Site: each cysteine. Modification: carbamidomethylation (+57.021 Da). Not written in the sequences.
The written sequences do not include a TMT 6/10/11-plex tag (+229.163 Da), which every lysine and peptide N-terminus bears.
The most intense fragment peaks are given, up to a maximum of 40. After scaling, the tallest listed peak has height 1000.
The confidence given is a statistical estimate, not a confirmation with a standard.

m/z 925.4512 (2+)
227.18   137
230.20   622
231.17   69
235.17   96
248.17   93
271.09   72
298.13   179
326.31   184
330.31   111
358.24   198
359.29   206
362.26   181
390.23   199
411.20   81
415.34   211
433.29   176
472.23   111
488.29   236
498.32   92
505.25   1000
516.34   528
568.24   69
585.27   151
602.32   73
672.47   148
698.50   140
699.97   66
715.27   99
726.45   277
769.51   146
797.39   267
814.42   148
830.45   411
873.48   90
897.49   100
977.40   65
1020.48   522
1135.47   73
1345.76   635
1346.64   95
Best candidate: CDPIDFSNSPEALR, probability 99%
Modifications: only the fixed ones
Formula: C76[13C]4H125N20[15N]O27S
Monoisotopic mass: 1848.8879 Da
Bond coverage: 10 of 13
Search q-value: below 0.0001
Protein: Very long chain fatty acid elongase 1 (Elovl1, Q9JLJ5)
Protein's organism: Mus musculus
Precursor neutral mass: 1848.888 Da
Stretches of unproven order: S7-N8, A12-R14
Fragment assignments:
359.29 y3
488.29 y4
585.27 y5
672.47 y6
873.48 y8
1020.48 y9
1135.47 y10
1345.76 y12
390.23 b1
505.25 b2
602.32 b3
715.27 b4
830.45 b5
977.40 b6
271.09 y2-NH3
769.51 y7-NH3
362.26 a1
1346.64 y12 isotope

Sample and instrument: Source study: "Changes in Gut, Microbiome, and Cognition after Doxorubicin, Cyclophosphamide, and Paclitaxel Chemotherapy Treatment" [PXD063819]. The sample was obtained from Mus musculus. Mice were treated with chemotherapy (doxorubicin, cyclophosphamide and paclitaxel) to relate intestinal inflammation, gut microbiome changes and cognitive changes. Proteins were quantified in one TMT multiplex combining treated and control samples, split into basic-pH super-fractions. Protein cleavage by trypsin. Run on Orbitrap Eclipse. The fragment scans are low resolution (about ±0.5 m/z).